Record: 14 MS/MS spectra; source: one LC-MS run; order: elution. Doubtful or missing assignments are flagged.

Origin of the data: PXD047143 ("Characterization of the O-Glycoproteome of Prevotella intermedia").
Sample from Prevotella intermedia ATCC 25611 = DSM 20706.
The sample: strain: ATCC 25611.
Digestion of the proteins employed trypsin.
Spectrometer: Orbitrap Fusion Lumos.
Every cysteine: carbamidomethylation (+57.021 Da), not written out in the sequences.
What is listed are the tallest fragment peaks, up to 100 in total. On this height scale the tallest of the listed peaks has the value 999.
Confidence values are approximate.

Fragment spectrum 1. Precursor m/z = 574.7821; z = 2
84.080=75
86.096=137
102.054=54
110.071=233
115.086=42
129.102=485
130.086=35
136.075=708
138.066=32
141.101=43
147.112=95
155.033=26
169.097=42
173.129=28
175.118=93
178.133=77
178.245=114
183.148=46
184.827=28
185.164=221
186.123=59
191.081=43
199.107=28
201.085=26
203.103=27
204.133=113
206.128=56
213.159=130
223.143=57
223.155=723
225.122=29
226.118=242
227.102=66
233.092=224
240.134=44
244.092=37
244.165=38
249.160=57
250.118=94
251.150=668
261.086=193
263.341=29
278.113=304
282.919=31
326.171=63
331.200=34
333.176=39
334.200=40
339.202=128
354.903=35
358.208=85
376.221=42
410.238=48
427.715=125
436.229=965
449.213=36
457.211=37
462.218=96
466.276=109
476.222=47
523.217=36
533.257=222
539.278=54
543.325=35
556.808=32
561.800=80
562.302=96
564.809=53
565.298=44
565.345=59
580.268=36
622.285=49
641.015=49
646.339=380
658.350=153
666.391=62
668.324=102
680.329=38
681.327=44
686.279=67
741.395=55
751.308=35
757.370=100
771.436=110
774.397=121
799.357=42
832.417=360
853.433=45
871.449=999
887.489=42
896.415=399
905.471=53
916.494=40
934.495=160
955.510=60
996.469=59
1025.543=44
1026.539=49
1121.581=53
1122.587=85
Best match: YNPQLAEEGK
Estimated confidence: 0.99
Peak assignments: y(1) 147.11 | y(2) 204.13 | y(3) 333.18 | y(4) 462.22 | y(5) 533.26 | y(6) 646.34 | y(7) 774.40 | y(8) 871.45 | y(8) 2+ 436.23 | b(2) 278.11 | y(1)-H2O 129.10 | y(1)-NH3 130.09 | y(2)-H2O 186.12 | y(7)-NH3 757.37 | y(8)-H2O 853.43 | y(8)-NH3 2+ 427.72 | b(2)-NH3 261.09 | b(7)-NH3 799.36 | a(2) 250.12 | PQL internal 339.20 | PQLA internal 410.24 | PQLAE internal 539.28 | PQLAEE internal 668.32 | K-NH3 immonium 84.08 | L/I immonium 86.10 | E immonium 102.05 | Y immonium 136.08
Likely also present: IVYLDGKPNK (2+), giving b(2) 213.16 | y(3) 358.21 | b(3) 376.22 | y(5) 543.33 | y(6) 658.35 | y(7) 771.44 | y(8) 934.50

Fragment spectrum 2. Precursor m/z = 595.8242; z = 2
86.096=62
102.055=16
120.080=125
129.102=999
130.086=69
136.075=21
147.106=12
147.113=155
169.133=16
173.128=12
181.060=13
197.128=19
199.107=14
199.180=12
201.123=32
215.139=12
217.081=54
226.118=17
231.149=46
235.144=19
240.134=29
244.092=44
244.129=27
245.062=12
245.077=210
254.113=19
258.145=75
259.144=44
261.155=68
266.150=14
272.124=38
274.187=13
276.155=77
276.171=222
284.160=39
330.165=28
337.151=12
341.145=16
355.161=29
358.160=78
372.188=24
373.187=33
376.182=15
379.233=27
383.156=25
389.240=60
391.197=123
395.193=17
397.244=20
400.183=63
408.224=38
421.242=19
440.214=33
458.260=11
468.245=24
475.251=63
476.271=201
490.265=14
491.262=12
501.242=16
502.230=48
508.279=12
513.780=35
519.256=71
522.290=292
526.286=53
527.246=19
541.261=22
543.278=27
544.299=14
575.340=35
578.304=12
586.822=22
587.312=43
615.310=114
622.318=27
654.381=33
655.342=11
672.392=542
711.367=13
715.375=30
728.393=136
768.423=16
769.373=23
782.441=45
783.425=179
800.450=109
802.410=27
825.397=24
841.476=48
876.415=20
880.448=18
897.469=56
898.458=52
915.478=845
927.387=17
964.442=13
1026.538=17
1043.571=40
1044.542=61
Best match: FKDQPVSLEK
Estimated confidence: 0.99
Peak assignments: y(1) 147.11 | y(2) 276.16 | y(3) 389.24 | y(4) 476.27 | y(5) 575.34 | y(6) 672.39 | y(7) 800.45 | y(9) 1043.57 | y(9) 2+ 522.29 | b(2) 276.17 | b(3) 391.20 | b(4) 519.26 | b(6) 715.38 | b(7) 802.41 | b(9) 1044.54 | y(1)-H2O 129.10 | y(1)-NH3 130.09 | y(2)-H2O 258.15 | y(4)-H2O 458.26 | y(6)-H2O 654.38 | y(7)-H2O 782.44 | y(7)-NH3 783.43 | y(9)-NH3 2+ 513.78 | b(2)-NH3 259.14 | b(3)-H2O 373.19 | b(4)-H2O 501.24 | b(4)-NH3 502.23 | b(8)-NH3 898.46 | a(4) 491.26 | prec-H2O 2+ 586.82 | prec-NH3 2+ 587.31 | PV-CO internal 169.13 | SL-CO internal 173.13 | PV internal 197.13 | SL internal 201.12 | QP internal 226.12 | DQ internal 244.09 | KD internal 244.13 | PVS-H2O internal 266.15 | PVS internal 284.16 | SLE internal 330.17 | DQP internal 341.15 | KDQ internal 372.19 | PVSL internal 397.24 | DQPV internal 440.21 | PVSLE internal 526.29 | L/I immonium 86.10 | E immonium 102.06 | F immonium 120.08

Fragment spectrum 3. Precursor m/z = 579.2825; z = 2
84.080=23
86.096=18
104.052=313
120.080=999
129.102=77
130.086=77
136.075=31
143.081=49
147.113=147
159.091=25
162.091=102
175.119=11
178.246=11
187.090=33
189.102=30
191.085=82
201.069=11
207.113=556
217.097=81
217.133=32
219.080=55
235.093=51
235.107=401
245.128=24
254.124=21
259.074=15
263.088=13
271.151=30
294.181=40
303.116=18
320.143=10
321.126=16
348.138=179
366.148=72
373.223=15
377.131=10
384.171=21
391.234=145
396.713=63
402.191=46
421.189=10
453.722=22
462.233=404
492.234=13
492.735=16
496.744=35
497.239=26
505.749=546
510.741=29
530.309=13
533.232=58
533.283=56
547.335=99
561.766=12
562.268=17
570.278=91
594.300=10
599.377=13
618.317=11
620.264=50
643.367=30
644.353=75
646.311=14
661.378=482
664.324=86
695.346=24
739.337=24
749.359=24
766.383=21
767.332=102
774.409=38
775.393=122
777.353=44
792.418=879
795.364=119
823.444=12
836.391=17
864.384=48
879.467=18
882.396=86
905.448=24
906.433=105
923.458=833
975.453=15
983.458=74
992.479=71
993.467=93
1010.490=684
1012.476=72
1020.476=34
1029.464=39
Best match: FSMMNRPFK
Estimated confidence: 0.99
Peak assignments: y(1) 147.11 | y(2) 294.18 | y(3) 391.23 | y(4) 547.34 | y(5) 661.38 | y(6) 792.42 | y(6) 2+ 396.71 | y(7) 923.46 | y(7) 2+ 462.23 | y(8) 1010.49 | y(8) 2+ 505.75 | b(2) 235.11 | b(3) 366.15 | b(6) 767.33 | b(6) 2+ 384.17 | b(7) 864.38 | y(1)-H2O 129.10 | y(1)-NH3 130.09 | y(3)-H2O 373.22 | y(4)-NH3 530.31 | y(5)-NH3 644.35 | y(6)-NH3 775.39 | y(7)-NH3 906.43 | y(7)-NH3 2+ 453.72 | y(8)-H2O 992.48 | y(8)-NH3 993.47 | y(8)-H2O 2+ 496.74 | y(8)-NH3 2+ 497.24 | b(2)-H2O 217.10 | b(3)-H2O 348.14 | a(2) 207.11 | a(6) 739.34 | a(7) 836.39 | prec-H2O 2+ 570.28 | SM-CO internal 191.09 | SM-H2O internal 201.07 | PF-CO internal 217.13 | SM internal 219.08 | MM-CO internal 235.09 | PF internal 245.13 | MM internal 263.09 | NR internal 271.15 | MMN internal 377.13 | MNR internal 402.19 | MMNR internal 533.23 | K-NH3 immonium 84.08 | M immonium 104.05 | F immonium 120.08
Likely also present: EM(ox)LATAFSNR (2+), giving y(1) 175.12 | y(5) 594.30 | y(6) 695.35 | y(7) 766.38 | y(8) 879.47

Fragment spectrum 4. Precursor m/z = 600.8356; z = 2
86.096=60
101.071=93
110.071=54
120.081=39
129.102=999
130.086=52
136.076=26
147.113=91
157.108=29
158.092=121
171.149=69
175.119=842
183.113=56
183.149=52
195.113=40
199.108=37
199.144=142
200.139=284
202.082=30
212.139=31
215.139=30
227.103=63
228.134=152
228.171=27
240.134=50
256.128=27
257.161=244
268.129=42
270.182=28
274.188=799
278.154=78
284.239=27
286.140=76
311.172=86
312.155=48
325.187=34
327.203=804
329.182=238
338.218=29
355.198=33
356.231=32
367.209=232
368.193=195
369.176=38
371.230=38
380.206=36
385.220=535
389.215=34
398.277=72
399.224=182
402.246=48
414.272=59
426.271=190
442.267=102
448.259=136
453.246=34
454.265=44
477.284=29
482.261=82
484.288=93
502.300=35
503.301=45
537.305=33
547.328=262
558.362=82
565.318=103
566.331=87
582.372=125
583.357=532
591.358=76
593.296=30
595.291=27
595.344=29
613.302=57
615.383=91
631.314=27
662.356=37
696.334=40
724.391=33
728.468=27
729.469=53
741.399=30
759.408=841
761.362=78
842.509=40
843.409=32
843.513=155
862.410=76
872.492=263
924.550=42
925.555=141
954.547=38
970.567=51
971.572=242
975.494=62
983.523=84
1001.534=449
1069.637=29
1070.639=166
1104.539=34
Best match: AKELPDVGLMK
Estimated confidence: 0.99
Peak assignments: y(1) 147.11 | y(2) 278.15 | y(4) 448.26 | y(5) 547.33 | y(6) 662.36 | y(7) 759.41 | y(7) 2+ 380.21 | y(8) 872.49 | y(9) 1001.53 | y(10) 2+ 565.32 | b(2) 200.14 | b(3) 329.18 | b(4) 442.27 | y(1)-H2O 129.10 | y(1)-NH3 130.09 | y(7)-H2O 741.40 | y(9)-H2O 983.52 | b(2)-NH3 183.11 | b(3)-H2O 311.17 | b(3)-NH3 312.16 | a(4) 414.27 | VGL internal 270.18 | PDVG internal 369.18 | KEL internal 371.23 | PDVGL internal 482.26 | PDVGLM internal 613.30 | L/I immonium 86.10
Likely also present: KVQNLIIDVR (2+), giving y(1) 175.12 | b(2) 228.17 | y(2) 274.19 | b(3) 356.23 | y(3) 389.22 | y(4) 502.30 | b(5) 583.36 | y(5) 615.38 | y(6) 728.47 | y(7) 842.51 | b(8) 924.55 | y(8) 970.57 | y(9) 1069.64

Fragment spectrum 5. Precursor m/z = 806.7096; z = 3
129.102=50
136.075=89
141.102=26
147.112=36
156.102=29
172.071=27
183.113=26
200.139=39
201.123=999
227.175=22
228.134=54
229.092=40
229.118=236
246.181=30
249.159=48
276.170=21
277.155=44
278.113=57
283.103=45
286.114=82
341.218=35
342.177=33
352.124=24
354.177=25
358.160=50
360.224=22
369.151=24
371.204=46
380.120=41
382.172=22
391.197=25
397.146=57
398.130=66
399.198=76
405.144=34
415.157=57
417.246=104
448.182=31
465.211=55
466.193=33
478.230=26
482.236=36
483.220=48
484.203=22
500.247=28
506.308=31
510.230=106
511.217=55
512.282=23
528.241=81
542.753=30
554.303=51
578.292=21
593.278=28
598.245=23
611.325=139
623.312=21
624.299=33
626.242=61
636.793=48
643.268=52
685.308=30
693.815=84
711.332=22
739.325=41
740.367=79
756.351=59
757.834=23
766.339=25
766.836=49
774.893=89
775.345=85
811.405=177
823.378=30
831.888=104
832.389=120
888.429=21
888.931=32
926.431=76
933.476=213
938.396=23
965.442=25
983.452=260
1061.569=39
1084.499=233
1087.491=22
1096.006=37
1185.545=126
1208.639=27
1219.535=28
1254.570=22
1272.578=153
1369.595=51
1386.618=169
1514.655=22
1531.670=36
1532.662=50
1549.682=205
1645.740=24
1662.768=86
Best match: DIEGNNIIYNSTTGDAEGHGNVK
Estimated confidence: 0.99
Peak assignments: y(1) 147.11 | y(2) 246.18 | y(3) 360.22 | y(4) 417.25 | y(5) 554.30 | y(6) 611.33 | y(7) 740.37 | y(8) 811.41 | y(9) 926.43 | y(10) 983.45 | y(11) 1084.50 | y(11) 2+ 542.75 | y(12) 1185.55 | y(12) 2+ 593.28 | y(13) 1272.58 | y(13) 2+ 636.79 | y(14) 1386.62 | y(14) 2+ 693.82 | y(15) 1549.68 | y(15) 2+ 775.35 | y(16) 1662.77 | y(16) 2+ 831.89 | y(17) 2+ 888.43 | b(2) 229.12 | b(3) 358.16 | b(6) 643.27 | b(7) 756.35 | y(1)-H2O 129.10 | y(10)-H2O 965.44 | y(10)-H2O 2+ 483.22 | y(13)-H2O 1254.57 | y(14)-NH3 1369.60 | y(14)-NH3 2+ 685.31 | y(15)-H2O 1531.67 | y(15)-NH3 1532.66 | y(15)-H2O 2+ 766.34 | y(15)-NH3 2+ 766.84 | y(16)-NH3 1645.74 | y(16)-NH3 2+ 823.38 | b(5)-H2O 511.22 | b(6)-NH3 626.24 | b(7)-NH3 739.33 | a(2) 201.12 | GN internal 172.07 | NI-CO internal 200.14 | II internal 227.18 | NI internal 228.13 | NN internal 229.09 | IY-CO internal 249.16 | IY internal 277.16 | YN internal 278.11 | GNN internal 286.11 | NII internal 341.22 | NNI internal 342.18 | IYN internal 391.20 | GNNI internal 399.20 | EGNN internal 415.16 | YNST internal 466.19 | IYNS internal 478.23 | Y immonium 136.08 | y(16) 2+ isotope 832.39 | y(17) 2+ isotope 888.93
Likely also present: M(ox)GAEFKPTNDFALR (2+), giving b(4) 405.14 | y(4) 506.31 | y(8) 933.48 | y(9) 1061.57 | y(10) 1208.64

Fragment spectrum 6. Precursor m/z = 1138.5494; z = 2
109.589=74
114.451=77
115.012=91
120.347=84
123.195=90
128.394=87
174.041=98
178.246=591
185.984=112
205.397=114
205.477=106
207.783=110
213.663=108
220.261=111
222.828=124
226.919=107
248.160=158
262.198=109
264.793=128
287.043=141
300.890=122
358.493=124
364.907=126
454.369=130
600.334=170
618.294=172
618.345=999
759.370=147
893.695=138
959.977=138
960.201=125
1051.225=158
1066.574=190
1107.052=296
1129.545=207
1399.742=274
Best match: EVEM(ox)DEKGYIYATLPATTTK
Estimated confidence: 0.90
Peak assignments: y(2) 248.16 | y(6) 618.35 | y(10) 1066.57 | y(13) 1399.74 | y(17) 2+ 959.98 | y(6)-H2O 600.33 | prec-H2O 2+ 1129.55

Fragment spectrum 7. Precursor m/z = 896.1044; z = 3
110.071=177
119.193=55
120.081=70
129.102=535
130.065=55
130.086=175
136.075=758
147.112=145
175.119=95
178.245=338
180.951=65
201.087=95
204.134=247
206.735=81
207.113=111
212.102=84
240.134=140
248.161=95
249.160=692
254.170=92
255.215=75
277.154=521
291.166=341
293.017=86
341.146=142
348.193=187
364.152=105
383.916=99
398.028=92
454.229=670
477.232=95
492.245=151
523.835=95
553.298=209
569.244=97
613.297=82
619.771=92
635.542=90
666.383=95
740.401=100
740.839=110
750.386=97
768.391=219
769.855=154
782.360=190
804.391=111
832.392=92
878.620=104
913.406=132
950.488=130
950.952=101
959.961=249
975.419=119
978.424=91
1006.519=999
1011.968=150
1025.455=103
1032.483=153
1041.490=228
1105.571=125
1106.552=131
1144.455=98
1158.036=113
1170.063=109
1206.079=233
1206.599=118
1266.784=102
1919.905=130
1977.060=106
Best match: YLAEKYPESFDHTVPNELVYSGK
Estimated confidence: 0.99
Peak assignments: y(1) 147.11 | y(2) 204.13 | y(3) 291.17 | y(4) 454.23 | y(5) 553.30 | y(6) 666.38 | y(9) 1006.52 | y(17) 2+ 959.96 | y(18) 2+ 1041.49 | y(20) 2+ 1170.06 | b(2) 277.15 | b(3) 348.19 | b(4) 477.23 | b(6) 768.39 | b(12) 2+ 740.84 | y(1)-H2O 129.10 | y(1)-NH3 130.09 | y(17)-H2O 2+ 950.95 | y(18)-H2O 2+ 1032.48 | b(6)-H2O 750.39 | b(13)-H2O 2+ 782.36 | b(14)-NH3 2+ 832.39 | a(2) 249.16 | a(6) 740.40 | AE internal 201.09 | PN internal 212.10 | PNE internal 341.15 | ESF internal 364.15 | AEKY internal 492.25 | H immonium 110.07 | F immonium 120.08 | Y immonium 136.08

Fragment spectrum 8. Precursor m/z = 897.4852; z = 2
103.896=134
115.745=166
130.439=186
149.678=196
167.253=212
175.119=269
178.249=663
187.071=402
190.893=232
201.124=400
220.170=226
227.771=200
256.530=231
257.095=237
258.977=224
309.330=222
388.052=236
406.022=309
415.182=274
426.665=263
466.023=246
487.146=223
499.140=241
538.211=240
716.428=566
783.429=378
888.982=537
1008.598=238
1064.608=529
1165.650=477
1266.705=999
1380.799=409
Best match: EVGEITTGYKLISVER
Estimated confidence: 0.90
Peak assignments: y(1) 175.12 | y(6) 716.43 | y(9) 1064.61 | y(10) 1165.65 | y(11) 1266.71 | y(14) 2+ 783.43 | b(4) 415.18 | a(2) 201.12 | GE internal 187.07

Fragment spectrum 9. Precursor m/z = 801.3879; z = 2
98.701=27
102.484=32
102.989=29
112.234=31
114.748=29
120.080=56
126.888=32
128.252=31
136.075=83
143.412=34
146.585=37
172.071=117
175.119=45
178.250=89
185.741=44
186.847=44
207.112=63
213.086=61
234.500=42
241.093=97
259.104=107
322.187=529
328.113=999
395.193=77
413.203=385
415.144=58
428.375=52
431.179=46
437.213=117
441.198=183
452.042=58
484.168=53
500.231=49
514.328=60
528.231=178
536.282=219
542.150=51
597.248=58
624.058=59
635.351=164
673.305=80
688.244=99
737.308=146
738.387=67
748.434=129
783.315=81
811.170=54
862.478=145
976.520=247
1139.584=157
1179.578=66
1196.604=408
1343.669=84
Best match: GNSFGYNNLVVDFR
Estimated confidence: 0.99
Peak assignments: y(1) 175.12 | y(2) 322.19 | y(3) 437.21 | y(4) 536.28 | y(5) 635.35 | y(6) 748.43 | y(7) 862.48 | y(8) 976.52 | y(9) 1139.58 | y(10) 1196.60 | y(11) 1343.67 | b(2) 172.07 | b(3) 259.10 | y(10)-NH3 1179.58 | b(3)-H2O 241.09 | F immonium 120.08 | Y immonium 136.08

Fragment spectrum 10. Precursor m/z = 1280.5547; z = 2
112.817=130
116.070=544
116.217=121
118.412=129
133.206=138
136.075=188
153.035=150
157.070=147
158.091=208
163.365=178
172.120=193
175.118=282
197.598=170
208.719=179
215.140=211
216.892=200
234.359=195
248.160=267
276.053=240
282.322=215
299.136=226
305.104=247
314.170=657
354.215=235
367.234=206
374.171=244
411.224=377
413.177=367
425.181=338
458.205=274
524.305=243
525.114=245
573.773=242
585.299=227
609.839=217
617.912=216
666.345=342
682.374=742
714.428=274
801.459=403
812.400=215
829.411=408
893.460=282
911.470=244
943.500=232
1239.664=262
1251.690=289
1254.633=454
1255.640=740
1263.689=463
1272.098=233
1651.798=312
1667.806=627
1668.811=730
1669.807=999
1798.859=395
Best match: NYFGMSM(ox)VENGDADAM(ox)ITGLYTK
Estimated confidence: 0.30
Also possible: NYFGM(ox)SM(ox)VENGDADAMITGLYTK 0.15; NYFGM(ox)SMVENGDADAM(ox)ITGLYTK 0.15
Positional isomers that this scan does not fully resolve.
Peak assignments (first sequence): y(2) 248.16 | y(3) 411.22 | y(4) 524.31 | y(6) 682.37 | b(3) 425.18 | Y immonium 136.08

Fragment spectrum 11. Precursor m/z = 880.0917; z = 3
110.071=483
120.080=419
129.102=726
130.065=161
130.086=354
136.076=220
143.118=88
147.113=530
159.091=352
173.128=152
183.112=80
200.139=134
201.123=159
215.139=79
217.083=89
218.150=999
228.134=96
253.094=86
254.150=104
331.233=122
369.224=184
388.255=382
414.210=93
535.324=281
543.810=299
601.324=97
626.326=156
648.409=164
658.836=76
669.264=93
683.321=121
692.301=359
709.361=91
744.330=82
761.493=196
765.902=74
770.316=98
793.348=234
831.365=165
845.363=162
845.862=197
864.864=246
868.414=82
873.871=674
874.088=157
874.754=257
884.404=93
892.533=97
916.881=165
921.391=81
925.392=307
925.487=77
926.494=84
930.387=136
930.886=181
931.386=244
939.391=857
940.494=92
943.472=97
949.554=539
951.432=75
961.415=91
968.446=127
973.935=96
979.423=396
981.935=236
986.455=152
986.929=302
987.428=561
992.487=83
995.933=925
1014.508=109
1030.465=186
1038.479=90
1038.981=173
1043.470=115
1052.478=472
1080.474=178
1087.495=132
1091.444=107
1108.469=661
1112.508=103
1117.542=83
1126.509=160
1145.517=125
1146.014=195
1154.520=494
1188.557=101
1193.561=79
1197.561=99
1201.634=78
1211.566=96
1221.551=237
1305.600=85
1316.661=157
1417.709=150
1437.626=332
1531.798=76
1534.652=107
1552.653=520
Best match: QERYDTWELTDDHGMLIFGIAK
Estimated confidence: 0.99
Peak assignments: y(1) 147.11 | y(2) 218.15 | y(3) 331.23 | y(4) 388.26 | y(5) 535.32 | y(6) 648.41 | y(7) 761.49 | y(8) 892.53 | y(9) 949.55 | y(10) 2+ 543.81 | y(11) 1201.63 | y(11) 2+ 601.32 | y(12) 1316.66 | y(12) 2+ 658.84 | y(13) 1417.71 | y(13) 2+ 709.36 | y(14) 2+ 765.90 | b(3) 414.21 | b(5) 692.30 | b(6) 793.35 | b(7) 979.42 | b(8) 1108.47 | b(9) 1221.55 | b(11) 1437.63 | b(12) 1552.65 | b(13) 2+ 845.36 | b(14) 2+ 873.87 | b(15) 2+ 939.39 | b(16) 2+ 995.93 | b(17) 2+ 1052.48 | b(19) 2+ 1154.52 | y(1)-H2O 129.10 | y(1)-NH3 130.09 | y(2)-H2O 200.14 | y(2)-NH3 201.12 | b(7)-H2O 961.42 | b(8)-NH3 1091.44 | b(12)-H2O 1534.65 | b(14)-H2O 2+ 864.86 | b(15)-H2O 2+ 930.39 | b(15)-NH3 2+ 930.89 | b(16)-H2O 2+ 986.93 | b(16)-NH3 2+ 987.43 | b(17)-H2O 2+ 1043.47 | b(19)-H2O 2+ 1145.52 | b(19)-NH3 2+ 1146.01 | a(7) 951.43 | a(8) 1080.47 | a(9) 1193.56 | prec-H2O 3+ 874.09 | LT internal 215.14 | DT internal 217.08 | DH internal 253.09 | H immonium 110.07 | F immonium 120.08 | Y immonium 136.08 | W immonium 159.09 | b(13) 2+ isotope 845.86 | b(15)-NH3 2+ isotope 931.39

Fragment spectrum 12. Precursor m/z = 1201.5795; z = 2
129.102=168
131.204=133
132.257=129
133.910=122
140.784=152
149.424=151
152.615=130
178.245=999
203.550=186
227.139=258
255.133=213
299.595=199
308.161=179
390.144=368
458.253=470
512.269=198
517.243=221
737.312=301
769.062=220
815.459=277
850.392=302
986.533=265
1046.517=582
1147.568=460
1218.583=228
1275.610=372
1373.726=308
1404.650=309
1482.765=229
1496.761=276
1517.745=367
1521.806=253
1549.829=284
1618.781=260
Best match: M(ox)NQYETVFILTPVLSDEQMK
Estimated confidence: 0.90
Peak assignments: y(6) 737.31 | y(7) 850.39 | y(9) 1046.52 | y(10) 1147.57 | y(12) 1373.73 | b(3) 390.14 | y(1)-H2O 129.10 | y(4)-H2O 517.24 | PVLSD internal 512.27

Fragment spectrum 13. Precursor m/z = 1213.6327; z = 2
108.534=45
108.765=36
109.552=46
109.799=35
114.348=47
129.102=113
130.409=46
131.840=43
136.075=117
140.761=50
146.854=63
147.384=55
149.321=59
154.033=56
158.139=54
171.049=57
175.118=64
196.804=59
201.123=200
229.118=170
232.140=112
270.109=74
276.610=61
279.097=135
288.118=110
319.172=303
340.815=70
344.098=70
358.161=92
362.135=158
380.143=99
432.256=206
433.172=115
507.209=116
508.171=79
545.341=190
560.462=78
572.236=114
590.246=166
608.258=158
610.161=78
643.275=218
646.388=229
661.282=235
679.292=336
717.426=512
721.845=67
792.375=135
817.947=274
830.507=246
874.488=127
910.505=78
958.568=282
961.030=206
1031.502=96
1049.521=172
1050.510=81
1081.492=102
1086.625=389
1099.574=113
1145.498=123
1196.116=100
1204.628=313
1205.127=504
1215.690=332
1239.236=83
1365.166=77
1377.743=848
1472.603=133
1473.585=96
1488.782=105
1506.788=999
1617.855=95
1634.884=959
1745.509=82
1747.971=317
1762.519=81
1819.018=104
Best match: EVYDTAIKEYQQQIATLLSGR
Estimated confidence: 0.99
Peak assignments: y(1) 175.12 | y(2) 232.14 | y(3) 319.17 | y(4) 432.26 | y(5) 545.34 | y(6) 646.39 | y(7) 717.43 | y(8) 830.51 | y(9) 958.57 | y(10) 1086.63 | y(12) 1377.74 | y(13) 1506.79 | y(14) 1634.88 | y(14) 2+ 817.95 | y(15) 1747.97 | y(15) 2+ 874.49 | y(16) 1819.02 | y(19) 2+ 1099.57 | b(2) 229.12 | b(4) 507.21 | b(5) 608.26 | b(6) 679.29 | b(7) 792.38 | b(9) 1049.52 | y(13)-H2O 1488.78 | y(14)-NH3 1617.86 | b(5)-H2O 590.25 | b(6)-H2O 661.28 | b(9)-H2O 1031.50 | a(2) 201.12 | prec-H2O 2+ 1204.63 | prec-NH3 2+ 1205.13 | DTA-H2O internal 270.11 | YD internal 279.10 | DTA internal 288.12 | YDT-H2O internal 362.14 | YDT internal 380.14 | Y immonium 136.08

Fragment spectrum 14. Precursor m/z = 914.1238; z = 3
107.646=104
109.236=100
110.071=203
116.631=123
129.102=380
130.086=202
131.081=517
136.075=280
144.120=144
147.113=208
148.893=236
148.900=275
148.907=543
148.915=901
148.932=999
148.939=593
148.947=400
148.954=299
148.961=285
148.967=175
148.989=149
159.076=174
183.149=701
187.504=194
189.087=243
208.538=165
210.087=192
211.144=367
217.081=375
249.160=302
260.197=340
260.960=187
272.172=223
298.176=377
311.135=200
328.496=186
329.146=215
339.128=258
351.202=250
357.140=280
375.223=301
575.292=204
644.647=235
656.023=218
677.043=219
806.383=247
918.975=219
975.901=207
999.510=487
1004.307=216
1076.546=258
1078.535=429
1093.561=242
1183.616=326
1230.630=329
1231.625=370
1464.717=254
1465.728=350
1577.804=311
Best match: ESGTPLSAYSGILSFHQSGWFIDLK
Estimated confidence: 0.90
Peak assignments: y(1) 147.11 | y(2) 260.20 | y(3) 375.22 | y(9) 1093.56 | y(10) 1230.63 | y(12) 1464.72 | y(13) 1577.80 | y(17) 2+ 999.51 | y(19) 2+ 1078.54 | y(21) 2+ 1183.62 | b(2) 217.08 | y(1)-H2O 129.10 | y(1)-NH3 130.09 | y(9)-NH3 1076.55 | b(4)-H2O 357.14 | a(2) 189.09 | PLS internal 298.18 | H immonium 110.07 | Y immonium 136.08 | y(10) isotope 1231.63 | y(12) isotope 1465.73